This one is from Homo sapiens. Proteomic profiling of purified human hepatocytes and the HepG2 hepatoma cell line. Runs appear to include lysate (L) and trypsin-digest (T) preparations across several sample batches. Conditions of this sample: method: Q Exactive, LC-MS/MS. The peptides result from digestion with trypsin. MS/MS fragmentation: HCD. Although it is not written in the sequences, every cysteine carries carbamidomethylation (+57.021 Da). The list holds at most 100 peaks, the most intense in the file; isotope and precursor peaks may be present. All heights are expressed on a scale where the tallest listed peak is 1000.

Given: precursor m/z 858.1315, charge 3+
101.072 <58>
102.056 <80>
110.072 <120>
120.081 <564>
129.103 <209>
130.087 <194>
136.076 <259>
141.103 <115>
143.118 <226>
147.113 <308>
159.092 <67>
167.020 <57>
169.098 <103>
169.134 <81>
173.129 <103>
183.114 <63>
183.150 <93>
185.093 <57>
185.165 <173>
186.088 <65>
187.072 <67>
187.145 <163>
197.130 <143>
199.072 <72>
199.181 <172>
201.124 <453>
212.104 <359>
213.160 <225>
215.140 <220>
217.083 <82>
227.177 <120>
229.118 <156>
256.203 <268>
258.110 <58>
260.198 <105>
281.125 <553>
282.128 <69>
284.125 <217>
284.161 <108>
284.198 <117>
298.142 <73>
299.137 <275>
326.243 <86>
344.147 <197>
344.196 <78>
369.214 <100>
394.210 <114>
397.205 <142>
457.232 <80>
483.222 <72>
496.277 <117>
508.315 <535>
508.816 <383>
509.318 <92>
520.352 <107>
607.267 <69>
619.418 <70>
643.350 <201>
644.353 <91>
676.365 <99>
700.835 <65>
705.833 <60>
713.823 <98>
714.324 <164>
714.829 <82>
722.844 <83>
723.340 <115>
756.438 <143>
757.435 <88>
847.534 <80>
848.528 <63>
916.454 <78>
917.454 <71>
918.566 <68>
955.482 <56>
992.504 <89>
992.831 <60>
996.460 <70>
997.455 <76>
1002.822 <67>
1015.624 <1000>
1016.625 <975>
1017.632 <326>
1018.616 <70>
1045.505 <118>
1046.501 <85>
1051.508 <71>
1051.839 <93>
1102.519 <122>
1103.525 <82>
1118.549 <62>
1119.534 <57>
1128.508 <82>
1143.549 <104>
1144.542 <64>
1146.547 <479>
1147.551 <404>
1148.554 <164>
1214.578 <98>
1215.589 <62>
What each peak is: 102.056 is imm. E, 120.081 is imm. F, 129.103 is y_1-H2O+, 130.087 is y_1-NH3+, 147.113 is y_1+, 187.145 is y_3++, 197.130 is b_2-H2O+, 215.140 is b_2+, 260.198 is y_2+, 281.125 is internal PNS-H2O, 282.128 is internal PNS-H2O iso1, 284.125 is internal PAD, 299.137 is internal PNS, 344.196 is b_3-H2O+, 369.214 is internal SIPA, 496.277 is internal PADIV, 508.315 is y_9++, 508.816 is y_9++ iso1, 509.318 is y_9++ iso2, 520.352 is y_4+, 619.418 is y_5+, 643.350 is internal PADIVF, 644.353 is internal PADIVF iso1, 714.324 is b_13-NH3++, 714.829 is b_13-NH3++ iso1, 722.844 is b_13++, 723.340 is b_13++ iso1, 847.534 is y_7+, 916.454 is b_8+, 917.454 is b_8+ iso1, 918.566 is y_8+, 1015.624 is y_9+, 1016.625 is y_9+ iso1, 1017.632 is y_9+ iso2, 1045.505 is b_9+, 1046.501 is b_9+ iso1, 1118.549 is a_10+, 1146.547 is b_10+, 1147.551 is b_10+ iso1, 1148.554 is b_10+ iso2
Leading candidate: ITFPREGDETPNSIPADIVFIIK
Chance of being right: 99%
Modified residues: none | Elemental formula: C118H186N28O36 | Calculated monoisotopic mass: 2571.3585 Da | Error: +5.5 ppm | Matched intensity: 58% | Cleavages seen: 13 of 22 | Organism: Homo sapiens